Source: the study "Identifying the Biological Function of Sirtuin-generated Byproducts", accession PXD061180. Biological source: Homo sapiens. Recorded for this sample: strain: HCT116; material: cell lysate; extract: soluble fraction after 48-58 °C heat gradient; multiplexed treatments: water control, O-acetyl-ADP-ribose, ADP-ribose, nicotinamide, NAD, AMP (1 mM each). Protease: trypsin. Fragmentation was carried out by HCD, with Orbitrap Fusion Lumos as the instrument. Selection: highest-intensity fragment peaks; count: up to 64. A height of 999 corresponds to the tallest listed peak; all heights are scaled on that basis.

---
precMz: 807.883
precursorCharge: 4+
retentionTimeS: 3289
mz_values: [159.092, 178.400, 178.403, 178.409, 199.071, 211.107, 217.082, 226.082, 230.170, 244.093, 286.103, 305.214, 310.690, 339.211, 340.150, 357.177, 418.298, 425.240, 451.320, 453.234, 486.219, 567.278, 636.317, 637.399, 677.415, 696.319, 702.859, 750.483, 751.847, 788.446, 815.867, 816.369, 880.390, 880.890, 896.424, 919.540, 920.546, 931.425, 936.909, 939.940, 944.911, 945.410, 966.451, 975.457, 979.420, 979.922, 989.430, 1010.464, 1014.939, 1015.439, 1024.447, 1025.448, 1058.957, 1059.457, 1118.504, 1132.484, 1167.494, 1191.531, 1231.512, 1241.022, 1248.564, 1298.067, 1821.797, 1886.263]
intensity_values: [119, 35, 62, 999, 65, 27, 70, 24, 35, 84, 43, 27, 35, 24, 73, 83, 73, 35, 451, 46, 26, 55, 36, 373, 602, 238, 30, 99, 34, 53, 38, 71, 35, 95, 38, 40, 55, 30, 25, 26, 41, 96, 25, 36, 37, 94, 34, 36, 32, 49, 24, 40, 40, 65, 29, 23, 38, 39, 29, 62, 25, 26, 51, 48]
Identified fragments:
  159.092 W immonium
  305.214 tag ion
  310.690 y2-NH3++
  451.320 y1+
  636.317 b3+
  637.399 y2+
  750.483 y3+
  815.867 b11++
  816.369 b11++ 13C
  880.390 b12++
  944.911 b13++
  979.420 b14-H2O++
  979.922 b14-NH3++
  1014.939 b15-H2O++
  1015.439 b15-NH3++
  1058.957 b16-NH3++
  1059.457 b16-NH3++ 13C
  1231.512 b19-NH3++
Match: [TMTpro]-SEDS[Phospho]LLRNSDEEESASESELWK[TMTpro]
Match probability: 60%
Competing matches: [TMTpro]-SEDSLLRNS[Phospho]DEEESASESELWK[TMTpro] [25%]; anything else [15%]
The fragments leave the site open.
Protein match: Protein FRA10AC1 (FRA10AC1, Q70Z53)
Protein positions: 270-291
Species: Homo sapiens